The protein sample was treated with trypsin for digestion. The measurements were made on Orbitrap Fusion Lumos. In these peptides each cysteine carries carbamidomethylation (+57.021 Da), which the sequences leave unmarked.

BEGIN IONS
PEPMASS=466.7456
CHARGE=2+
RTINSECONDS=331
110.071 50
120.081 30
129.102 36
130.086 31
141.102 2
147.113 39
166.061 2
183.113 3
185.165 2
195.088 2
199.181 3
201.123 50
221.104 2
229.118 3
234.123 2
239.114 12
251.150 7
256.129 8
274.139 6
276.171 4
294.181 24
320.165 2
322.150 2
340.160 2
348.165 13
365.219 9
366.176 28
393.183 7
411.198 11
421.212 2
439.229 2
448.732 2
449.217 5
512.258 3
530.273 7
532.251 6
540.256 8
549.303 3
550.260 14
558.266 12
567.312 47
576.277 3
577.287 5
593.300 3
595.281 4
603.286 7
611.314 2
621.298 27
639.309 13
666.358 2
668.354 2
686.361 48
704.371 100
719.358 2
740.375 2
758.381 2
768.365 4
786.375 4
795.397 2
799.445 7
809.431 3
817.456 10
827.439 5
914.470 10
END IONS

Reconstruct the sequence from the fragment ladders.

Precursor (2+) at m/z 466.7456: neutral mass 931.477 Da.

y ladder (C-terminus first), start = water + proton (19.018):
y1 147.113: +128.095 = K
y2 294.181: +147.068 = F
y3 365.219: +71.038 = A
y5 567.312: +202.093 = a gap (could be A + M, or T + T, in either order)
y6 704.371: +137.059 = H
y7 817.456: +113.085 = L/I
What is left from the last y ion to MH+: 115.03 = D

b ions, from the N-terminus, starting at a proton (1.007):
b2 229.118: +228.111 = a gap (could be D + L/I, or E + V, or M + P, in either order)
b3 366.176: +137.058 = H
b 639.309: +273.133 = a gap (could be C(+57.02) + L/I, in either order)
b 786.375: +147.066 = F
Whole peptide (MH+, less water) minus the last b ion: 128.10 = K

That gives DLH<gap 202.093>AFK; these steps do not settle the rest. L is written for L/I.

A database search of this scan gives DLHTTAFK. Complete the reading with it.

TT accounts for the 202.093 gap (calc. 202.095).
The whole peptide comes to 931.476 Da, against 931.477 measured.

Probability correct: 99%
Marked peaks: 110.07: immonium H, 120.08: immonium F, 129.10: y1-H2O, 130.09: y1-NH3, 147.11: y1, 201.12: a2, 221.10: int. HT-H2O, 229.12: b2, 239.11: int. HT, 251.15: int. LH, 256.13: int. TTA-H2O, 274.14: int. TTA, 276.17: y2-H2O, 294.18: y2, 322.15: int. HTT-H2O, 340.16: int. HTT, 348.17: b3-H2O, 365.22: y3, 366.18: b3, 411.20: int. HTTA, 449.22: b4-H2O, 549.30: y5-H2O, 550.26: b5-H2O, 567.31: y5, 611.31: a6, 621.30: b6-H2O, 639.31: b6, 686.36: y6-H2O, 704.37: y6, 758.38: a7, 768.37: b7-H2O, 786.38: b7, 799.45: y7-H2O, 817.46: y7